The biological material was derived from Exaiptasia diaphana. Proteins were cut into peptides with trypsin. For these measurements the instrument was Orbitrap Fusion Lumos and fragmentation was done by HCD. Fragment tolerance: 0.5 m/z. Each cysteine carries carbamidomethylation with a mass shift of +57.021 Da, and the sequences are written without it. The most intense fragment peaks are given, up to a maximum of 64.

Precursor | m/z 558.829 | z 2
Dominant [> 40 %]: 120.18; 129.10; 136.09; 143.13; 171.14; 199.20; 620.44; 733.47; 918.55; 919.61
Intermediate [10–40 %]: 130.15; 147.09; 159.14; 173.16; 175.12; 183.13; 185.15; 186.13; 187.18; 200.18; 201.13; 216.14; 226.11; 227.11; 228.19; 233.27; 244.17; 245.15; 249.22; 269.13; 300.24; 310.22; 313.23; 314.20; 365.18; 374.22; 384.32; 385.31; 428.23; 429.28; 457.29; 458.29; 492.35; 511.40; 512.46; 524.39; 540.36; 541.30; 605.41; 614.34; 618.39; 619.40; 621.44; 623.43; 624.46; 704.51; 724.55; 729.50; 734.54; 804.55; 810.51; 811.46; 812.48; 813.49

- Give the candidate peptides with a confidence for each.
  VVNAIQAFVR, high, 99%

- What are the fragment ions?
  918.55: y8, 171.14: a2, 120.18: imm F, 919.61: y8 isotope, 199.20: b2, 620.44: y5, 733.47: y6, 804.55: y7, 313.23: b3, 384.32: b4, 175.12: y1, 621.44: y5 isotope, 492.35: y4, 734.54: y6 isotope